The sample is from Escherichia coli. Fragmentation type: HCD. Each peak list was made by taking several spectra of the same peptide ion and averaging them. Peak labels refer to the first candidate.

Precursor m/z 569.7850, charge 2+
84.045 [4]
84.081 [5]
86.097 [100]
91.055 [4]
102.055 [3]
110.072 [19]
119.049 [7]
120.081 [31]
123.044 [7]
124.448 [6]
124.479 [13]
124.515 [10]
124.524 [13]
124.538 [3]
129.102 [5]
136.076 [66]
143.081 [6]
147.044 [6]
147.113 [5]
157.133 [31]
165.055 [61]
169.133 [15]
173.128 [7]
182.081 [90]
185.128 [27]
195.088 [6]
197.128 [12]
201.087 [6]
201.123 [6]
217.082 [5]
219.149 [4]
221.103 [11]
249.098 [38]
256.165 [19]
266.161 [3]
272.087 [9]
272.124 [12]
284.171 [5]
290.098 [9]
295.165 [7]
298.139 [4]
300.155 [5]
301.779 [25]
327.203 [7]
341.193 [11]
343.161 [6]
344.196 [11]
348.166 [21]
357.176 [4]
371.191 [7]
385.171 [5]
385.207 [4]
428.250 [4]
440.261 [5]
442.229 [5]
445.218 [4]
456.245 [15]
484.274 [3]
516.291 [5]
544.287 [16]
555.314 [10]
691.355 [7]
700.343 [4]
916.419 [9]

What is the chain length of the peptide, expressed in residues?
The peptide is 11 residues long.

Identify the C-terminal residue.
The residue is tyrosine (Y).

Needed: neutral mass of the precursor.
That works out to 1137.555 Da: (m/z − 1.00728) × 2.

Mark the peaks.
182.08 y1, 295.17 y2, 185.13 b2, 256.17 b3, 327.20 b4, 456.25 b5, 555.31 b6, 157.13 a2, 428.25 a5, 143.08 int(AA), 173.13 int(SL-CO), 201.09 int(AE), 201.12 int(SL), 272.09 int(SDS-H2O), 272.12 int(AAE), 290.10 int(SDS), 300.16 int(AEV), 371.19 int(AAEV), 385.21 int(LAAE), 84.05 imm E-H2O, 86.10 imm L/I, 102.06 imm E, 136.08 imm Y

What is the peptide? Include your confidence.
ALAAEVSDSLY
Certainty: confident, 99%